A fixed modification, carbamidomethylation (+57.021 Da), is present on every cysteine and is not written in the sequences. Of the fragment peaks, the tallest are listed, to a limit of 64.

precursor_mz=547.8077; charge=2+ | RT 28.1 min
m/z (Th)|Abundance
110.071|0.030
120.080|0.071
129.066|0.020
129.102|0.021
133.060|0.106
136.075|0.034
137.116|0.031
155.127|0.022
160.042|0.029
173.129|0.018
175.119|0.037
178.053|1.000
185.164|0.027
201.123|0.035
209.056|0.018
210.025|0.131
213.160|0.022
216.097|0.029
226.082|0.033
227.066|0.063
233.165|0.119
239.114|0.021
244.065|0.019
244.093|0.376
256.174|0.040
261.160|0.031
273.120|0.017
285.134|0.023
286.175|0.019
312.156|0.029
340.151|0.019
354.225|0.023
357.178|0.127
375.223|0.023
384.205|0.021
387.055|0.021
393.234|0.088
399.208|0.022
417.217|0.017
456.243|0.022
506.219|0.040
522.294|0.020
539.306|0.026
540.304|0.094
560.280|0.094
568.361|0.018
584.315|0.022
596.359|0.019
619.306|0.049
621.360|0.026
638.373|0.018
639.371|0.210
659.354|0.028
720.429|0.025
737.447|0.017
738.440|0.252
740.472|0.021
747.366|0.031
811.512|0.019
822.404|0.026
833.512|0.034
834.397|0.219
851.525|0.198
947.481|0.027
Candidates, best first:
1. DQLVVFHTK(+8.01) (very high, 99%)
Elemental formula: C44[13C]6H79N11[15N]2O14
Explained intensity: 44%
Bonds covered: 7 of 8
Protein: Unconventional myosin-Id (MYO1D, O94832)
Order taken from the database: D1-Q2
Fragment annotation: b2 244.093 | y6 738.440 | y5 639.371 | y7 851.525 | b3 357.178 | y4 540.304 | y3 393.234 | F immonium 120.080 | b2-NH3 227.066 | y2 256.174 | y7-H2O 833.512 | b2-H2O 226.082 | y1-H2O 137.116 | H immonium 110.071 | a2 216.097 | int. LV-CO 185.164 | y5-H2O 621.360 | y6-H2O 720.429 | int. FH 285.134 | y3-H2O 375.223 | b4 456.243 | int. LV 213.160 | y1 155.127 | int. VFH 384.205 | int. HT 239.114 | y4-H2O 522.294 | b3-NH3 340.151

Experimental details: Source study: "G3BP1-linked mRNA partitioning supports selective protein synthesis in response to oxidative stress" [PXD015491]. Source species: Homo sapiens. Sample details: strain: PC-3; material: cells; extract: streptavidin pull-down of APEX-biotinylated proteins; silac mix: light empty-vector APEX control and heavy APEX-G3BP1. Digestion enzyme: trypsin. The fragmentation method was HCD, and the measurements were made on Orbitrap Fusion Lumos.